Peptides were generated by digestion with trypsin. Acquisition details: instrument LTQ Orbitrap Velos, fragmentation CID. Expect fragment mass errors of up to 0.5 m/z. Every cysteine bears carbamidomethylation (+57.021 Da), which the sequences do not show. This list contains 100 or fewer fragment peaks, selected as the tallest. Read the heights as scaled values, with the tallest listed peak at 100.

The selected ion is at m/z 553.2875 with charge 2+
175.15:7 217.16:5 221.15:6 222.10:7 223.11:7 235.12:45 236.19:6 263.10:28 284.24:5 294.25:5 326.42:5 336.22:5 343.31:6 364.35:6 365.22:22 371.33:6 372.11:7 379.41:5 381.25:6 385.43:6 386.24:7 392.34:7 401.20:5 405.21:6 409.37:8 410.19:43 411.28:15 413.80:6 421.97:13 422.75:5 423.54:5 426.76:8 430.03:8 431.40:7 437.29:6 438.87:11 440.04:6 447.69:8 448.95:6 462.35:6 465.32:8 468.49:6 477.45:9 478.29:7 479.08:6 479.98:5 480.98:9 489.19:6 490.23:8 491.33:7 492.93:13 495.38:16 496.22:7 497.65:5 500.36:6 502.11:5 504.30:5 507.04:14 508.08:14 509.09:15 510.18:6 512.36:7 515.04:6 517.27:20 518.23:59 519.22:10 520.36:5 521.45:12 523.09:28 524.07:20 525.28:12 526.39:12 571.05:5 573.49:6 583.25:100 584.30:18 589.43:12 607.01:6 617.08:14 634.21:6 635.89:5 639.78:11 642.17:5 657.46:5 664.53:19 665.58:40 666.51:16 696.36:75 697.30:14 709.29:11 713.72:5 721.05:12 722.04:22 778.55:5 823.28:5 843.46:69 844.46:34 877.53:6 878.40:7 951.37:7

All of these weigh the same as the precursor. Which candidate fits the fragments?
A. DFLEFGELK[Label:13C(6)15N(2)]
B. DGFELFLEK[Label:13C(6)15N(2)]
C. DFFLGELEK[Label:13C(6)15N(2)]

Which one? C, DFFLGELEK[Label:13C(6)15N(2)]. Looking at matched b and y ions, we get 7 for A, 6 for B and 12 for C.

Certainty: 99%
Ion assignments: 235.12 [a2]; 263.10 [b2]; 284.24 [y2]; 410.19 [b3]; 411.28 [b3 iso1]; 523.09 [b4]; 526.39 [y4]; 583.25 [y5]; 584.30 [y5 iso1]; 696.36 [y6]; 697.30 [y6 iso1]; 709.29 [b6]; 843.46 [y7]; 844.46 [y7 iso1]; 951.37 [b8]